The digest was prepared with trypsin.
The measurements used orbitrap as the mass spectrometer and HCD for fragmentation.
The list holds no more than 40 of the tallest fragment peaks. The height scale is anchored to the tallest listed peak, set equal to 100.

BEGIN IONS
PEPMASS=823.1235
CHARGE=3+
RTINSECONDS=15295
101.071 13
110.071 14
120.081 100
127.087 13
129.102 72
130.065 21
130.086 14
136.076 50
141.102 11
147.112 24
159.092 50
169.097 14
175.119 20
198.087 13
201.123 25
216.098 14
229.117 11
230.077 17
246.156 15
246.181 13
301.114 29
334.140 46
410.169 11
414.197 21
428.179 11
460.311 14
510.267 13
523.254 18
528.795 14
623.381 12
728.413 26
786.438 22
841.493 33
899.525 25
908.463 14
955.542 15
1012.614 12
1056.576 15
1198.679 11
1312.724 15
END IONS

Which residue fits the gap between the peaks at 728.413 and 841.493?
A gap of 113.080 fits leucine or isoleucine (L/I), residue mass 113.084.

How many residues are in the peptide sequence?
The peptide has 23 residues.

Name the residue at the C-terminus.
K (lysine).

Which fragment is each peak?
y1	147.112
y2	246.181
y4	460.311
y5	623.381
y6	786.438
y7	899.525
y8	1012.614
y10	1198.679
y11	1312.724
b8	728.413
b9	841.493
b10	955.542
b11	1056.576
b11++	528.795
y1-H2O	129.102
y1-NH3	130.086
internal PA-CO	141.102
internal PA	169.097
internal NT-H2O	198.087
internal TV	201.123
internal NT	216.098
internal ND	230.077
internal NDA	301.114
internal YYT-H2O	410.169
internal NDAI	414.197
internal YYT	428.179
internal PAGGIN	510.267
immonium F	120.081
immonium Y	136.076

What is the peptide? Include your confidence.
IGFKPAGGINTVNDAIIYYTIVK
Confidence: almost certain

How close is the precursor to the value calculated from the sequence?
theoretical_mz=823.1247; error=-1.4 ppm.

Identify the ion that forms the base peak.
For m/z 120.081, the assignment is immonium F: the immonium ion of phenylalanine.

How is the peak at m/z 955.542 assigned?
m/z 955.542 is due to b10, that is, the first 10 residues (IGFKPAGGIN), charge 1+.